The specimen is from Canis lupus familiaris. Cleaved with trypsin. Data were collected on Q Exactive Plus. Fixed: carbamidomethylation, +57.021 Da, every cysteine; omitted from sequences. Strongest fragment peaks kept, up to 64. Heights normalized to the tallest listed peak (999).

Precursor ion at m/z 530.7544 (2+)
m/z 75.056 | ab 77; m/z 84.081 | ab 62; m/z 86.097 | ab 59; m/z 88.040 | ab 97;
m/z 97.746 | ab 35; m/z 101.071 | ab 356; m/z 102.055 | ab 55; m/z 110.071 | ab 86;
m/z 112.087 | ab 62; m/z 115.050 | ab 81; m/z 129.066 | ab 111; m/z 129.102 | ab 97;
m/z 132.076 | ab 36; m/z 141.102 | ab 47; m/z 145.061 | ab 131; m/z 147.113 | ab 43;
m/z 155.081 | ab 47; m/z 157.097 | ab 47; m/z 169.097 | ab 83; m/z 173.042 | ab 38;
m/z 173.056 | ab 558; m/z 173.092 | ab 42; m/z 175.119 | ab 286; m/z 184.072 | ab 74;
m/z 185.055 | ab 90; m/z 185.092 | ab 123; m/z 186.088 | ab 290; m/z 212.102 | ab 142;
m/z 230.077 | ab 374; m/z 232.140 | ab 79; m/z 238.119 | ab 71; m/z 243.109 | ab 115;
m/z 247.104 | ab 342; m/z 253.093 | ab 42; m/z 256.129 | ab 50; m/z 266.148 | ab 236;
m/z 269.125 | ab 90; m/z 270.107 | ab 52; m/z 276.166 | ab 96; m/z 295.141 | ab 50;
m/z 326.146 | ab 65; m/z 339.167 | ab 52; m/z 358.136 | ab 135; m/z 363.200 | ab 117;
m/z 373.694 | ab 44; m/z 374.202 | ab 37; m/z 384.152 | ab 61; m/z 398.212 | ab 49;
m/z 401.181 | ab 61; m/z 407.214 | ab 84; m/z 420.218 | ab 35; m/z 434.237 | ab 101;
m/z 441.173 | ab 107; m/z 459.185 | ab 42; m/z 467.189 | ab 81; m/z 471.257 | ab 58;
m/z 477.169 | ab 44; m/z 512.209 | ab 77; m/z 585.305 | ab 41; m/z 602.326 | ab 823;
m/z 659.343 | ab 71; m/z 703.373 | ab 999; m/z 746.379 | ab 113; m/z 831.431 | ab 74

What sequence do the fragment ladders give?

Precursor: m/z 530.7544; charge: 2+; neutral mass: 1059.494 Da.

y series (read from the C-terminus; start 19.018, water plus a proton):
y1 175.119: +156.101 = R
y2 276.166: +101.047 = T
y3 363.200: +87.034 = S
y4 434.237: +71.037 = A
y6 602.326: +168.089 = perhaps A + P (order unknown)
y7 703.373: +101.047 = T
y8 831.431: +128.058 = Q
Last y -> MH+ (whole peptide): 229.07 = perhaps D + N (order unknown)

b series read N-terminus first; origin at a proton (1.007):
b2 173.056: +172.049 = perhaps D + G (order unknown)
b3 230.077: +57.021 = G
b4 358.136: +128.059 = Q
b5 459.185: +101.049 = T

These singly charged ions give only part of the sequence: {172.049}GQT{168.089}ASTR.

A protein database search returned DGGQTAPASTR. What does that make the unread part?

Gap 172.049 -> DG (172.048)
Gap 168.089 -> AP (168.090)
Peptide mass: 1059.495 Da (calculated).

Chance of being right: 0.99
Peak assignments:
88.040	a1
101.071	imm. Q
112.087	imm. R-NH3
115.050	internal GG
141.102	internal AP-CO
145.061	a2
155.081	internal TA-H2O
169.097	internal AP
173.056	b2
173.092	internal TA
175.119	y1
186.088	internal GQ
230.077	b3
238.119	internal PAS-H2O
243.109	internal GGQ
256.129	internal PAS
266.148	y5^2
276.166	y2
358.136	b4
363.200	y3
407.214	y8-H2O^2
434.237	y4
441.173	b5-H2O
459.185	b5
512.209	b6-H2O
585.305	y6-NH3
602.326	y6
703.373	y7
831.431	y8